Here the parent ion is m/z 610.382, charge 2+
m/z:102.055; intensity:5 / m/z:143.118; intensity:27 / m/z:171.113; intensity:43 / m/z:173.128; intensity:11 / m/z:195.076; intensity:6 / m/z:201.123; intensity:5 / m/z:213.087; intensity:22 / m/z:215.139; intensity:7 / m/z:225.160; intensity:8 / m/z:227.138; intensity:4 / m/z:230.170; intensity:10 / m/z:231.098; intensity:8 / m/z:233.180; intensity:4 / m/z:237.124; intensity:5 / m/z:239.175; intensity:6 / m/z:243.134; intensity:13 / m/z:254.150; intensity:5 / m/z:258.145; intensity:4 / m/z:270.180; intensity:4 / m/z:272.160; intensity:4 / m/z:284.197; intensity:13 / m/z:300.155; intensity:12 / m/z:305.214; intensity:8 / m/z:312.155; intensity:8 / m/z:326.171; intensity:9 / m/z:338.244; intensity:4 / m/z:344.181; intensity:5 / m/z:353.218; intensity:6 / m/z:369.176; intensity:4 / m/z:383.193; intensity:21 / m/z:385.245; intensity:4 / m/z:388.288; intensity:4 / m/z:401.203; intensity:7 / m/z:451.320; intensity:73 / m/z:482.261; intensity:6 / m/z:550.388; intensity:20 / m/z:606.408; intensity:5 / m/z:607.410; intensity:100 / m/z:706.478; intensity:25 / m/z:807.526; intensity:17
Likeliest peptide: IGLETVGVK(tmtpro)
Chance of being right: 0.99
Mods: a TMTpro tag on K9; Chemical formula: C49[13C]7H99N11[15N]2O16; Calculated mass: 1218.7508 Da; Matched intensity: 79%; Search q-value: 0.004; Precursor neutral mass: 1218.749 Da; Residues the ladder does not order: I1-G2
Marked peaks: 451.320 y1 | 550.388 y2 | 607.410 y3 | 706.478 y4 | 807.526 y5 | 171.113 b2 | 284.197 b3 | 143.118 a2 | 173.128 int. TV-CO | 201.123 int. TV | 213.087 int. ET-H2O | 215.139 int. LE-CO | 231.098 int. ET | 243.134 int. LE | 258.145 int. TVG | 300.155 int. GLE | 326.171 int. LET-H2O | 344.181 int. LET | 401.203 int. GLET | 102.055 immonium E | 305.214 whole tag

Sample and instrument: The origin of the sample is Homo sapiens. Recorded for this sample: strain: PC3; fraction: 8. Proteolysis was carried out with trypsin. Instrument: Q Exactive, HCD.